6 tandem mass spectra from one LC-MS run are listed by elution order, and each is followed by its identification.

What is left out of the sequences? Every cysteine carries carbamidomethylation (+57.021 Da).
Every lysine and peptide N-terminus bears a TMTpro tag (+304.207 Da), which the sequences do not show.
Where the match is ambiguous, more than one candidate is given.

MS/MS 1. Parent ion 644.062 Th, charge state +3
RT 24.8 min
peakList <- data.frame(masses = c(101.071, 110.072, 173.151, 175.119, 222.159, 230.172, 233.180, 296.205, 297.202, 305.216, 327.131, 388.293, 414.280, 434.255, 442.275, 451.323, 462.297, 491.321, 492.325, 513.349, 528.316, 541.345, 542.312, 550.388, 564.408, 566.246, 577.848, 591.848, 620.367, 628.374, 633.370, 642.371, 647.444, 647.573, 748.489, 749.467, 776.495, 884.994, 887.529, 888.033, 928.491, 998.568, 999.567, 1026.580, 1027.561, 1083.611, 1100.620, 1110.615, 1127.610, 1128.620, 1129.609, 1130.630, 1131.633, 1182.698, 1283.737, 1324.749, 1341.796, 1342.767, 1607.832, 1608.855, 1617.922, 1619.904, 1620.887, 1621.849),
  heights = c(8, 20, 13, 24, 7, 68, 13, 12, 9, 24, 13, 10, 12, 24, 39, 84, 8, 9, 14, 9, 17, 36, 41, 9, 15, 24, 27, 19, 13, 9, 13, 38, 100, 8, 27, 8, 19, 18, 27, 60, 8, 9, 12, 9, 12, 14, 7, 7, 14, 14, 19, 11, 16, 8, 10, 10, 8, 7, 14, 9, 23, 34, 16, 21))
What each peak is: y1 +K (451.323); y2 +V (550.388); y3 +P (647.444); y4 +T (748.489); b1 +E (434.255); b3(2+) +KG (462.297); b4 +C (1083.611); b4(2+) (542.312); b5 +V (1182.698); b5(2+) (591.848); b6 +T (1283.737); b6(2+) (642.371); b6-H2O(2+) (633.370); whole tag (305.216)
Putative peptide: EKGCVTPVK
P(correct): 0.99
Bond coverage: 7 of 8; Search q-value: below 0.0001; Protein's organism: Mus musculus; Neutral mass: 1929.164 Da

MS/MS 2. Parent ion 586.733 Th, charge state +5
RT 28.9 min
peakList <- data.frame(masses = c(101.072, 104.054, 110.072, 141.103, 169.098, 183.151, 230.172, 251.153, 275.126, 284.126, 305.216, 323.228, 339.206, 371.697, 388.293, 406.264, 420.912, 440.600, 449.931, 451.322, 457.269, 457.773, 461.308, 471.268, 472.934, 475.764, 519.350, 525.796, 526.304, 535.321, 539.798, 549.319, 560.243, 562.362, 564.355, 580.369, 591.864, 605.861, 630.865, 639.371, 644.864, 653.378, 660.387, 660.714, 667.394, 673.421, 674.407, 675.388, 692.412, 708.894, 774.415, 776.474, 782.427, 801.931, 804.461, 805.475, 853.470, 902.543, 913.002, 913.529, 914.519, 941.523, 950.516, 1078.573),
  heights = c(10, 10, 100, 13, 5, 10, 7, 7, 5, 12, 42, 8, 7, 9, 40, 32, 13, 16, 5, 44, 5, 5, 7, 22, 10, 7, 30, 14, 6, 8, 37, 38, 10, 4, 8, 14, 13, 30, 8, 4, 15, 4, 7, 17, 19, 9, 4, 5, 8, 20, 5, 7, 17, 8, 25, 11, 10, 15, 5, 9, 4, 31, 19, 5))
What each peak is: y1 +K (451.322); y2 +E (580.369); y3 +S (667.394); y4 +D (782.427); y5 +A (853.470); y6 +P (950.516); y6(2+) (475.764); b1 +T (406.264); b2 +L (519.350); b4 +PG (673.421); b5 +M (804.461); b6 +H (941.523); b6(2+) (471.268); b7 +H (1078.573); b7(2+) (539.798); b9(2+) +PI (644.864); b10(2+) +Q (708.894); b10(3+) (472.934); b11(2+) +M (774.415); b12(3+) +K (660.714); y2-H2O (562.362); a5 (776.474); a6 (913.529); int(PA-CO) (141.103); int(PA) (169.098); int(HH) (275.126); int(PAD) (284.126); int(PIQ) (339.206); int(PGMHH) (560.243); int(MK) (564.355); int(QMK) (692.412); imm(Q) (101.072); imm(M) (104.054); imm(H) (110.072); whole tag (305.216)
Putative peptide: TLPGMHHPIQMKPADSEK
P(correct): 0.99
Bond coverage: 15 of 17; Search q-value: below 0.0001; Protein's organism: Mus musculus; Neutral mass: 2928.629 Da

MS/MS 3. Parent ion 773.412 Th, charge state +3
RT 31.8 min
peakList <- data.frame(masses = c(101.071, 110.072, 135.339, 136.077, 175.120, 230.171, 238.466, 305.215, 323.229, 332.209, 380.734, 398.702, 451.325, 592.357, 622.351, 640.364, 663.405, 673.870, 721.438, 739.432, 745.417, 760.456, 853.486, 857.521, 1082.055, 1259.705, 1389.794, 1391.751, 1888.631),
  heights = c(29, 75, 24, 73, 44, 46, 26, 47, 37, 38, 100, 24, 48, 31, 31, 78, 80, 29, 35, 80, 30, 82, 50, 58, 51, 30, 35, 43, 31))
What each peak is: y1 +K (451.325); y3 +PD (663.405); y3(2+) (332.209); y4 +P (760.456); y4(2+) (380.734); y5 +P (857.521); b3 +AYT (640.364); b4 +V (739.432); b5 +N (853.486); b3-H2O (622.351); b4-H2O (721.438); imm(Q) (101.071); imm(Y) (136.077); whole tag (305.215)
Putative peptide: AYTVNQETSYPPPDK
P(correct): 0.99
Bond coverage: 7 of 14; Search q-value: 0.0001; Protein's organism: Mus musculus; Neutral mass: 2317.214 Da

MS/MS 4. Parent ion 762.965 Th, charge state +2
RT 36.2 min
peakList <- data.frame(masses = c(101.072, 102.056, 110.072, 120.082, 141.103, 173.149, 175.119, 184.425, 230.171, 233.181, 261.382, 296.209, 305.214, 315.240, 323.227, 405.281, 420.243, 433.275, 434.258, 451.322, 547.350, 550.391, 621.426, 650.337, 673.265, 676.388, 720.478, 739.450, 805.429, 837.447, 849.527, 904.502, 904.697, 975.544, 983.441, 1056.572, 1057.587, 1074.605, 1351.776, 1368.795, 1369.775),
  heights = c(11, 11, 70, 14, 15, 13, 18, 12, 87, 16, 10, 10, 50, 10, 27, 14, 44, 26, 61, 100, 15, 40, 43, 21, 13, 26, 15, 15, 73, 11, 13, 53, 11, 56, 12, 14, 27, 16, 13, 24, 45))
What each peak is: y1 +K (451.322); y2 +V (550.391); y3 +A (621.426); b1 +E (434.258); b2 +L (547.350); b3 +E (676.388); b4 +E (805.429); b5 +V (904.502); b6 +A (975.544); b7 +V (1074.605); imm(E) (102.056); whole tag (305.214)
Putative peptide: ELEEVAVK
P(correct): 0.99
Bond coverage: 7 of 7; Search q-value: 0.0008; Protein's organism: Mus musculus; Neutral mass: 1523.915 Da

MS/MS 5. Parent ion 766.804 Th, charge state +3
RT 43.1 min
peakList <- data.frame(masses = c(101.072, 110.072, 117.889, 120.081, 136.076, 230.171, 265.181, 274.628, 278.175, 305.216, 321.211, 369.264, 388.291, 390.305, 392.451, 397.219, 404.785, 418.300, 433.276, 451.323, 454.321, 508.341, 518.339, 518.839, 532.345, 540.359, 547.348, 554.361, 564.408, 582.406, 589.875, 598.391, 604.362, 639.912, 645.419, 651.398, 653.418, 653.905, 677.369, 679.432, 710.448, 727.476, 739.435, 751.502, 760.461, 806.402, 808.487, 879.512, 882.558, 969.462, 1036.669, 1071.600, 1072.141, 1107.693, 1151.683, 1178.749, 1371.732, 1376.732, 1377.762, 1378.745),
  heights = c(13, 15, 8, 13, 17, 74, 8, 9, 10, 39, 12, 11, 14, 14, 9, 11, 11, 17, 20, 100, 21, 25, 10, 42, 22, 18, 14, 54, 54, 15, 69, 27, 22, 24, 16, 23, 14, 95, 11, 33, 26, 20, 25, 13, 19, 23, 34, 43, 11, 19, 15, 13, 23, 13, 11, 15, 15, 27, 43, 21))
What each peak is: y1 +K (451.323); y2 +L (564.408); y3 +D (679.432); y4 +E (808.487); y5 +A (879.512); b1(2+) +K (369.264); b2(2+) +A (404.785); b3(2+) +V (454.321); b4 +E (1036.669); b4(2+) (518.839); b5 +A (1107.693); b5(2+) (554.361); b6 +A (1178.749); b6(2+) (589.875); b7(2+) +Q (653.905); b8(2+) +L (710.448); imm(Q) (101.072); whole tag (305.216)
Putative peptide: KAVEAAQLAEDLK
P(correct): 0.99
Bond coverage: 12 of 12; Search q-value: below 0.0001; Protein's organism: Mus musculus; Neutral mass: 2297.390 Da

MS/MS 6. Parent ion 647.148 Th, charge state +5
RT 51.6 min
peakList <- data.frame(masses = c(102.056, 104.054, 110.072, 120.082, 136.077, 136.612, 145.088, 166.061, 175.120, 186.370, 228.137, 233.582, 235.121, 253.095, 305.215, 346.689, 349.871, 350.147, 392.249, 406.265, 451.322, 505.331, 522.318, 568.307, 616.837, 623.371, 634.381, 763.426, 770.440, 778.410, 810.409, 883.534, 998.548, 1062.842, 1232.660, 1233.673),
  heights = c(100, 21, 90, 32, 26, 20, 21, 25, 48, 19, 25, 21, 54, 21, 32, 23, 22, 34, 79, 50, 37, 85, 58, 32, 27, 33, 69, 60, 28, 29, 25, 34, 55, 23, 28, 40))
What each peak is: y1 +R (175.120); y4 +PLH (522.318); y5 +T (623.371); y6 +F (770.440); y8 +DL (998.548); y9(2+) +H (568.307); y10 +P (1232.660); y10(2+) (616.837); b1 +S (392.249); b2 +L (505.331); b3 +E (634.381); b4 +E (763.426); b11(2+) (778.410); int(LN) (228.137); int(PH) (235.121); int(HD) (253.095); int(PHD) (350.147); imm(E) (102.056); imm(M) (104.054); imm(H) (110.072); imm(F) (120.082); whole tag (305.215); y10 iso1 (1233.673)
Putative peptide: SLEELNLSHNNLMSLPHDLFTPLHR
P(correct): 0.99
Bond coverage: 12 of 24; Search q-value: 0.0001; Protein's organism: Mus musculus; Neutral mass: 3230.704 Da

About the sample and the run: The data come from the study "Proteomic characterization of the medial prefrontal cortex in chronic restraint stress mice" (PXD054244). Sample species: Mus musculus. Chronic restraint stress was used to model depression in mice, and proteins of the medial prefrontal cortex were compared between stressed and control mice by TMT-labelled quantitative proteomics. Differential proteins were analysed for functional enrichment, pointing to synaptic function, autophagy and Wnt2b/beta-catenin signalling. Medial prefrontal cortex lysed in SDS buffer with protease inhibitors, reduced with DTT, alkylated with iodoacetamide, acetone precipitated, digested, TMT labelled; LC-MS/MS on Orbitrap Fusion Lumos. Sample conditions: material: medial prefrontal cortex. Digest: trypsin. The mass spectrometer used for acquisition was Orbitrap Fusion Lumos.